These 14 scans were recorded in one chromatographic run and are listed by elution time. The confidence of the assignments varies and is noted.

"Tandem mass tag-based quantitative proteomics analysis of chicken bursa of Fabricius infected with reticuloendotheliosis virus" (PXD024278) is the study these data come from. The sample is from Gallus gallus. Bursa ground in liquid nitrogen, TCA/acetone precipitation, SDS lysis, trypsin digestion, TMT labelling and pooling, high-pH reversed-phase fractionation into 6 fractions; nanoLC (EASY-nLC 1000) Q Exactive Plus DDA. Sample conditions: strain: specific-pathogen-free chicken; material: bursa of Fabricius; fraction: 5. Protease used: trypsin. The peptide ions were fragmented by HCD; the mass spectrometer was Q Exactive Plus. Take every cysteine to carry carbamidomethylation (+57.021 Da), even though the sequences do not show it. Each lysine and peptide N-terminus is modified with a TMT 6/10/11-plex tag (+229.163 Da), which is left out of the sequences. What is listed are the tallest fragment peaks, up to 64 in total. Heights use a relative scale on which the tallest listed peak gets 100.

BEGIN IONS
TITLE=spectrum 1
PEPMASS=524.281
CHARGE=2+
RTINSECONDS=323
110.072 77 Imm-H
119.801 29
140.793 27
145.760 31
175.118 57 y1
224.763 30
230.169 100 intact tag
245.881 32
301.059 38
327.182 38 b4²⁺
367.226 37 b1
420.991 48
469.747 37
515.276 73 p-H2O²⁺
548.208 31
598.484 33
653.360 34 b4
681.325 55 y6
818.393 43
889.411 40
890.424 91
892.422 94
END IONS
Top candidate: HTQGYGR
Reliability: very low
Other contenders: none
Precursor neutral mass: 1046.547 Da

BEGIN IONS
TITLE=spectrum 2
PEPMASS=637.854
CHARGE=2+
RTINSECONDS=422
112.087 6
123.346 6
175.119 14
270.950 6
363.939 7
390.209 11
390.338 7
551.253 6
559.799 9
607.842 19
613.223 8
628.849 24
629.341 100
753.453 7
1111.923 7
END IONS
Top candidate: not identified
Precursor neutral mass: 1273.693 Da

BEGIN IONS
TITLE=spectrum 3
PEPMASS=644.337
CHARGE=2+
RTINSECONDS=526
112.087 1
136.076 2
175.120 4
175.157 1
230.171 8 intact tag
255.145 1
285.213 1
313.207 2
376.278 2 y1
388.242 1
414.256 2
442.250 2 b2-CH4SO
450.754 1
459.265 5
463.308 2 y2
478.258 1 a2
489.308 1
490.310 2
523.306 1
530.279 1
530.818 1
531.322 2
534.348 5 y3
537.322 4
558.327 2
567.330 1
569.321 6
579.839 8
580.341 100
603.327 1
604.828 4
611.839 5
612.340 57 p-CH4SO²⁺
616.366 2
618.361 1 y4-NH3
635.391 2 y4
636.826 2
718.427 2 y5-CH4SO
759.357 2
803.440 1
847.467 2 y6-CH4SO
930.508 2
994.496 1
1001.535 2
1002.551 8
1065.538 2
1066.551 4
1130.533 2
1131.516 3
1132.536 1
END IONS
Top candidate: M[+15.9949]EM[+15.9949]TASK
Reliability: medium
Other contenders: none
Precursor neutral mass: 1286.659 Da

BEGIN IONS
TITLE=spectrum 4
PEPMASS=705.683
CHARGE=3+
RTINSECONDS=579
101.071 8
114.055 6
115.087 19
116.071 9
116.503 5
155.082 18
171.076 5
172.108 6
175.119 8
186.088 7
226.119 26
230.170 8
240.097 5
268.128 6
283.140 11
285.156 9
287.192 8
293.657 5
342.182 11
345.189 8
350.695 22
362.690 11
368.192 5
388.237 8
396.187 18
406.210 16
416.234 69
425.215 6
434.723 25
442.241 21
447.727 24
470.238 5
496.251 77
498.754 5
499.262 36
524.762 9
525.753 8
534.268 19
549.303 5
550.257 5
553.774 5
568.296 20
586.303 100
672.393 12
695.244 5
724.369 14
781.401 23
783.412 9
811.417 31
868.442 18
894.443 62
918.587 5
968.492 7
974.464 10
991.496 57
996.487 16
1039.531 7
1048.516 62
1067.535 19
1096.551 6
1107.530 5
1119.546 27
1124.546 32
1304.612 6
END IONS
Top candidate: no reliable match
Precursor neutral mass: 2114.027 Da

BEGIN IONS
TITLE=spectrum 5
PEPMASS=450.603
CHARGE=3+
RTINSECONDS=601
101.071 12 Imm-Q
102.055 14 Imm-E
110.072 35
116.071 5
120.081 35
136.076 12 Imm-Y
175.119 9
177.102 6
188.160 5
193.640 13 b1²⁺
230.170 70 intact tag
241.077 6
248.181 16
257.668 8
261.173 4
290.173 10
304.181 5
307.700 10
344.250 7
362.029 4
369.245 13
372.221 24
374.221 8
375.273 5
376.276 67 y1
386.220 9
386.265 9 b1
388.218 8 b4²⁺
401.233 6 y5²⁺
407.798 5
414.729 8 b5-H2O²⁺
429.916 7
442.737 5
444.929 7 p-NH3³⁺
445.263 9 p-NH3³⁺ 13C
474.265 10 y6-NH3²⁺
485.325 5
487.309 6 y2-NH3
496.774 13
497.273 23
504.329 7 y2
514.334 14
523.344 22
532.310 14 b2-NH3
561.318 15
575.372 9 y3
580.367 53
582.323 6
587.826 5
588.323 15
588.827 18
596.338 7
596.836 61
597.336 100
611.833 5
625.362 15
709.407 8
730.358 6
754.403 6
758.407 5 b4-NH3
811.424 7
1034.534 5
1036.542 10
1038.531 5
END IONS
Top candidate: RYPEAQK
Reliability: medium
Other contenders: none
Precursor neutral mass: 1348.787 Da

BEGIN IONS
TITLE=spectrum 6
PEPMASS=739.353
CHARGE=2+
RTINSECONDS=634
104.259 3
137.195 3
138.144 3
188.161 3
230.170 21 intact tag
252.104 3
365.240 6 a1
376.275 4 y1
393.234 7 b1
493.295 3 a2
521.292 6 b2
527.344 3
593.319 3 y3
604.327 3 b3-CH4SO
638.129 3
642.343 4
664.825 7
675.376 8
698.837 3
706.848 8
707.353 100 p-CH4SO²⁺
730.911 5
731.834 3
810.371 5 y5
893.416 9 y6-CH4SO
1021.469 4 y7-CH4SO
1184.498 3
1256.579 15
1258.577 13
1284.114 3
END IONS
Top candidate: YQM[+15.9949]GCGCK
Reliability: fairly high
Other contenders: none
Elemental formula: C55[13C]8H102N14[15N]2O18S3
Protein's organism: Gallus gallus
Precursor neutral mass: 1476.691 Da

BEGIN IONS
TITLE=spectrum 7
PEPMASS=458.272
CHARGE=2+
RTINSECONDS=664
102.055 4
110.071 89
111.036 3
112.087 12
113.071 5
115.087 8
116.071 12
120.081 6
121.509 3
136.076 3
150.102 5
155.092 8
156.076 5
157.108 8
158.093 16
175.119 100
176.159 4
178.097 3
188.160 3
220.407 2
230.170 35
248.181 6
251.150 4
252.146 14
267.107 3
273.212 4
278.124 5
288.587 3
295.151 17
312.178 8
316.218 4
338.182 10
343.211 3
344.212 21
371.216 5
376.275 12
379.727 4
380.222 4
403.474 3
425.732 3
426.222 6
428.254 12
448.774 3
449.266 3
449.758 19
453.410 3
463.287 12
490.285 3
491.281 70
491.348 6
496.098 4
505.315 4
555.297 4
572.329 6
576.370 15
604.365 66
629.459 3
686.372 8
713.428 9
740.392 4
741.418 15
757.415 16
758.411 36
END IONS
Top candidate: no confident match
Precursor neutral mass: 914.529 Da

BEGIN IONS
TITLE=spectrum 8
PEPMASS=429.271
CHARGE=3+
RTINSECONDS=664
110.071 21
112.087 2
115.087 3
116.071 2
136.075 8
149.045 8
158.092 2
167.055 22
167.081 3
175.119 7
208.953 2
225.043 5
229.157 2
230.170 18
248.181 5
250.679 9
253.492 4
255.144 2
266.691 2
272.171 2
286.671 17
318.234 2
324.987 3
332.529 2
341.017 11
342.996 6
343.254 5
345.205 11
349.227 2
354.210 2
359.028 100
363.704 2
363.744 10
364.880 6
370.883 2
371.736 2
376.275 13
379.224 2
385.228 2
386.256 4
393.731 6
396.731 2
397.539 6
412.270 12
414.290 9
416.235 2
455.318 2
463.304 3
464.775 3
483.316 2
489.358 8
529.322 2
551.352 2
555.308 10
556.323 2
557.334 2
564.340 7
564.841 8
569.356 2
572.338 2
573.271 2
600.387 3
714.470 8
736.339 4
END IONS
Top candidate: none found
Precursor neutral mass: 1284.791 Da

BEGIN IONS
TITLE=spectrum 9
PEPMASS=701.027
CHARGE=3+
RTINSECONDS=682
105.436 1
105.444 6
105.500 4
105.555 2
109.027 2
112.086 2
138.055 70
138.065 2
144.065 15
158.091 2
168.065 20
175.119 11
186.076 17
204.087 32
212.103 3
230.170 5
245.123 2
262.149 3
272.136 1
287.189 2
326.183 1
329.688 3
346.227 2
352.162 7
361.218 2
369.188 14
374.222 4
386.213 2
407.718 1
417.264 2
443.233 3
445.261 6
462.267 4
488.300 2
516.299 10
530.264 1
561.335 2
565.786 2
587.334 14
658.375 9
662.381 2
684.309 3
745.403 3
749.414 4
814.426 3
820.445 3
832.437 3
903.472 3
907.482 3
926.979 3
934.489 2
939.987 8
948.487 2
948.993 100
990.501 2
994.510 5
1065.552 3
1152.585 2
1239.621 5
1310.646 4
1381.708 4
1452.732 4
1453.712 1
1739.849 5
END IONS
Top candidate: unidentified
Precursor neutral mass: 2100.059 Da

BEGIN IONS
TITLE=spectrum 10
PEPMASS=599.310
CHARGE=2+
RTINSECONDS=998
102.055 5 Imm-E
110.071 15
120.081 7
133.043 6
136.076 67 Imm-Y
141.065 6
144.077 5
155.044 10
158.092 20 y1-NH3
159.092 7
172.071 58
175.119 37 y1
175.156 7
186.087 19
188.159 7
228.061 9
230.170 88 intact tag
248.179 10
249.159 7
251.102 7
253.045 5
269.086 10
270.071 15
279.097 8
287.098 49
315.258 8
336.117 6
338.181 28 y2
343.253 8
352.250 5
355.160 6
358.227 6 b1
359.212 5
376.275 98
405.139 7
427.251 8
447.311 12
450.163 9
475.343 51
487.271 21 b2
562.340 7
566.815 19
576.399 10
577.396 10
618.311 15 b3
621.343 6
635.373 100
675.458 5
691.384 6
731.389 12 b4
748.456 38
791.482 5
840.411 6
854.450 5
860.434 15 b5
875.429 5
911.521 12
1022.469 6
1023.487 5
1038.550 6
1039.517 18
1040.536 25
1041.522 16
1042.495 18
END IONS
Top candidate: QEMLEYR
Reliability: fairly high
Other contenders: none
Elemental formula: C49[13C]4H85N12[15N]O16S
Precursor neutral mass: 1196.605 Da

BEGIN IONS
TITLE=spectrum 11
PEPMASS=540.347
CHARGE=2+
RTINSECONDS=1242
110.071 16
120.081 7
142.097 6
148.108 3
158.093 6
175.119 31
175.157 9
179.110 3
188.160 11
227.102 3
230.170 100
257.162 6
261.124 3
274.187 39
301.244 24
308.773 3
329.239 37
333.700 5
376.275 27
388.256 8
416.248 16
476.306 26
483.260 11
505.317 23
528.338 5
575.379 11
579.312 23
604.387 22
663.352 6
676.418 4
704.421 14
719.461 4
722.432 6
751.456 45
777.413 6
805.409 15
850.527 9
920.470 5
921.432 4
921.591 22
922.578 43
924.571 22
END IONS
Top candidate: no peptide assigned
Precursor neutral mass: 1078.679 Da

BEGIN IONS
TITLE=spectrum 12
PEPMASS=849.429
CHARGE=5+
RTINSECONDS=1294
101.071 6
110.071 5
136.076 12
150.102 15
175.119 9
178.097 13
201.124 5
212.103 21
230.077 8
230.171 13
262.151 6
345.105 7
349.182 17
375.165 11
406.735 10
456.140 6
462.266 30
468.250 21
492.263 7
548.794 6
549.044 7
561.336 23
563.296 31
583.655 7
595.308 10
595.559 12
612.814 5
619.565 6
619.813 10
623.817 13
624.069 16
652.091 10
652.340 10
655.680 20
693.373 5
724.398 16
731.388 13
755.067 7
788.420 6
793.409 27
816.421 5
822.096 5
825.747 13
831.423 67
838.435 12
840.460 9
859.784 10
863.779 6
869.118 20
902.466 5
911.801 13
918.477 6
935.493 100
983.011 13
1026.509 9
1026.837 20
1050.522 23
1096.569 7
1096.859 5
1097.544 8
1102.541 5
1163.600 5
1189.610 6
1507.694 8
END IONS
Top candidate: unidentified
Precursor neutral mass: 4242.109 Da

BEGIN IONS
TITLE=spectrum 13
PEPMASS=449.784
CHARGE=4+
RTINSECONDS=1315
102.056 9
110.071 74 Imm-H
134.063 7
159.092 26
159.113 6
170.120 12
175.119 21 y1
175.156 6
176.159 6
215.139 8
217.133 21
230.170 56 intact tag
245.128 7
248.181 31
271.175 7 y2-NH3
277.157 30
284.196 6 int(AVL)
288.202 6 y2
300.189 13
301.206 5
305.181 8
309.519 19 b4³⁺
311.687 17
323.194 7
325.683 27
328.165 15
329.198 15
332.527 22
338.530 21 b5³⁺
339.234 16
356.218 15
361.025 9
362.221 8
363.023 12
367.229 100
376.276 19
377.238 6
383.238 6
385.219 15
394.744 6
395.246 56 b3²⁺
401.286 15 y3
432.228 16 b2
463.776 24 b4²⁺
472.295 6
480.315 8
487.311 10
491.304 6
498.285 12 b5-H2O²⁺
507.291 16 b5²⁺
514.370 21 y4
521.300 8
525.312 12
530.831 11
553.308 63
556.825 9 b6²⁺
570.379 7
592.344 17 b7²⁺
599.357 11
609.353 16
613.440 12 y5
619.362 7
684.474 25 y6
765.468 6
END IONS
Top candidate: SDKHSVAVLLLR
Reliability: high
Other contenders: none
Elemental formula: C75[13C]8H144N20[15N]2O21
Protein's organism: Gallus gallus
Precursor neutral mass: 1795.107 Da

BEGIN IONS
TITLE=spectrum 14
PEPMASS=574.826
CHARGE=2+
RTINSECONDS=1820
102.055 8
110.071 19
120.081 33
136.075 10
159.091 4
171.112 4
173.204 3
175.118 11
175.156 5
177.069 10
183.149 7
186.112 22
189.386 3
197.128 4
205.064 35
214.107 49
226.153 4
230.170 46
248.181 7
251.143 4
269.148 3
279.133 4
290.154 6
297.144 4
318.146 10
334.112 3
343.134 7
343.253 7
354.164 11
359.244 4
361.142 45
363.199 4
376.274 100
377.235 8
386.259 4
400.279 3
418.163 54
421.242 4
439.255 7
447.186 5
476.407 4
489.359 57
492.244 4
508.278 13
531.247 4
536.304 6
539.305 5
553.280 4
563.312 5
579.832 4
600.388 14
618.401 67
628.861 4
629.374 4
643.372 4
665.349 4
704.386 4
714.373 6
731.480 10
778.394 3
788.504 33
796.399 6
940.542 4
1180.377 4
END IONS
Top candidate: no reliable match
Precursor neutral mass: 1147.637 Da